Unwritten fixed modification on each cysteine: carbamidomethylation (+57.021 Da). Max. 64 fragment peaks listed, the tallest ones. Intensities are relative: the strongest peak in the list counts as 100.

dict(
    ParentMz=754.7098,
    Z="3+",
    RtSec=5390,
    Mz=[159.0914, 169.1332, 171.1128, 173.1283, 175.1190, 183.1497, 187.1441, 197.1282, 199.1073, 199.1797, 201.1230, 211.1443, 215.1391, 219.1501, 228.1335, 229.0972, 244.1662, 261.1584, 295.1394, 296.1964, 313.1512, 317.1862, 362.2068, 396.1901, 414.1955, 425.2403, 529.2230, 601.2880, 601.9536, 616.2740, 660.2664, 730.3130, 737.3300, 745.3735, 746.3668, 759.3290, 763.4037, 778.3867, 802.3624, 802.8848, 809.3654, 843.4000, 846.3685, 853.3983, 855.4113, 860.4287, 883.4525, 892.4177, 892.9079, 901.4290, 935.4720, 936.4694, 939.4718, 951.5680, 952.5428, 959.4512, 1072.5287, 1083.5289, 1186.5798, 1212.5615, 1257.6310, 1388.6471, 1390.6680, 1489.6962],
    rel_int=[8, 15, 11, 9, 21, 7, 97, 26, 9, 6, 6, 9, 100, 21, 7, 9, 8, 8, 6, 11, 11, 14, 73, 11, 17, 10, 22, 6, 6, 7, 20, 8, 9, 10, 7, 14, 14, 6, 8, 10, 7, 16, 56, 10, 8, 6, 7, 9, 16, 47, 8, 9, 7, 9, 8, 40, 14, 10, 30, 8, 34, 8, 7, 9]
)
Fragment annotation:
- y(1), 175.1190
- y(4), 529.2230
- y(5), 660.2664
- y(6), 759.3290
- y(7), 846.3685
- y(8), 959.4512
- y(9), 1072.5287
- y(10), 1186.5798
- y(11), 1257.6310
- y(12), 1388.6471
- y(13), 1489.6962
- y(16)++, 901.4290
- b(2), 215.1391
- b(3), 362.2068
- y(16)-H2O++, 892.4177
- y(16)-NH3++, 892.9079
- b(2)-H2O, 197.1282
- a(2), 187.1441
- PT-CO internal, 171.1128
- IS-CO internal, 173.1283
- PT internal, 199.1073
- IS internal, 201.1230
- NL internal, 228.1335
- LF internal, 261.1584
- PTN-H2O internal, 295.1394
- PTN internal, 313.1512
- PTNT internal, 414.1955
- PTNTMA internal, 616.2740
Proposed sequence: TLFVPTNTMANLISVMGHCR
Conf.: confident, 99%
Modified residues: only the fixed ones
Theoretical neutral mass: 2261.1119 Da
Precursor mass error: -1.9 ppm
Bond coverage: 14 of 19
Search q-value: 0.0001
Protein match: L-threonine aldolase (Tha1, Q6XPS7)
Order not fixed by the main ion series: T1-L2, P5-N7, G17-C19

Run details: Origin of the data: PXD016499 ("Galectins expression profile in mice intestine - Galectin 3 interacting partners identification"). The sample was prepared from Mus musculus. Conditions of this sample: strain: C57BL/6; material: jejunum enterocytes. The protease here was trypsin. These are HCD spectra.